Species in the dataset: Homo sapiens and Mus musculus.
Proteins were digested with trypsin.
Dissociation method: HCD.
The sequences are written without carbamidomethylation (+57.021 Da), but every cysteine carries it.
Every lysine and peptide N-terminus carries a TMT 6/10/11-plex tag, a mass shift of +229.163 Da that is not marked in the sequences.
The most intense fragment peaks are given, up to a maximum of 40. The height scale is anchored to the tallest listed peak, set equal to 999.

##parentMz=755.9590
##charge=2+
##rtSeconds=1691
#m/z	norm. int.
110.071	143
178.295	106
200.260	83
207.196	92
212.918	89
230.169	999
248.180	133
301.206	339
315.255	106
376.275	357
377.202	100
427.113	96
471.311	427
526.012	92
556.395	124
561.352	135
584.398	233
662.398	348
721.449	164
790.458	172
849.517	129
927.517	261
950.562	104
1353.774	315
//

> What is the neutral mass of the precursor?
M = (m/z − 1.00728) × 2 = 1509.903 Da.

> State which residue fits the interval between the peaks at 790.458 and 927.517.
That is a gap of 137.059, so it matches histidine (H) (residue mass 137.059).

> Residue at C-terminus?
Residue: lysine (K).

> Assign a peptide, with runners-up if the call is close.
ALGIHQTGQK
Estimated probability: 99%
Alternative assignments: none found

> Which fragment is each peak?
110.07 = immonium H, 230.17 = whole tag, 301.21 = b1, 376.28 = y1, 471.31 = b3, 561.35 = y3, 584.40 = b4, 662.40 = y4, 721.45 = b5, 790.46 = y5, 849.52 = b6, 927.52 = y6, 950.56 = b7

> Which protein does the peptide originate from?
Transcriptional regulator QRICH1 (QRICH1, Q2TAL8, Homo sapiens), residues 673 to 682; number of other genes with the same peptide: 1.

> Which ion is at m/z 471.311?
At m/z 471.311: b3, corresponding to the first 3 residues (ALG), charge 1+.

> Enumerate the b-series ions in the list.
b1, b3, b4, b5, b6 and b7.